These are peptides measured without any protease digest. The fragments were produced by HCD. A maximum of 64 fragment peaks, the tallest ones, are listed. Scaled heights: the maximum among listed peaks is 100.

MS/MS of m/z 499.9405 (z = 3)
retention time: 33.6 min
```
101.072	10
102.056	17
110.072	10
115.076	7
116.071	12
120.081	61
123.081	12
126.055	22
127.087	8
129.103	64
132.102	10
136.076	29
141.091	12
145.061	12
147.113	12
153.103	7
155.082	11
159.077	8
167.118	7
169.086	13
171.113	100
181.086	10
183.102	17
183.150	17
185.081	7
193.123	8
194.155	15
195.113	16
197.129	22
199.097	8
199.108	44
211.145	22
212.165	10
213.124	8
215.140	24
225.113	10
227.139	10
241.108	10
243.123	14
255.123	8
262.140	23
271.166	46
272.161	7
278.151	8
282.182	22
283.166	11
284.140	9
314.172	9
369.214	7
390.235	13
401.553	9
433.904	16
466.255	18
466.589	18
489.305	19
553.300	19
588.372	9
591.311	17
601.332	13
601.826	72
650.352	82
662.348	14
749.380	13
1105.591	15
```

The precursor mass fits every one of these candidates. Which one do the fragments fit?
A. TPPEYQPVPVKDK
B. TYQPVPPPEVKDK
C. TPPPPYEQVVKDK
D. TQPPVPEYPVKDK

Option: C; peptide: TPPPPYEQVVKDK. Matched b and y ions per candidate: 7 for A, 4 for B, 10 for C and 5 for D.

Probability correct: 0.99
Assigned peaks:
* 147.113 = y1
* 262.140 = y2
* 390.235 = y3
* 489.305 = y4
* 588.372 = y5
* 1105.591 = y9
* 553.300 = y9^2+
* 601.826 = y10^2+
* 401.553 = y10^3+
* 650.352 = y11^2+
* 433.904 = y11^3+
* 466.255 = y12^3+
* 199.108 = b2
* 129.103 = y1-H2O
* 278.151 = b3-H2O
* 171.113 = a2
* 101.072 = imm(Q)
* 102.056 = imm(E)
* 136.076 = imm(Y)
* 466.589 = y12^3+ 13C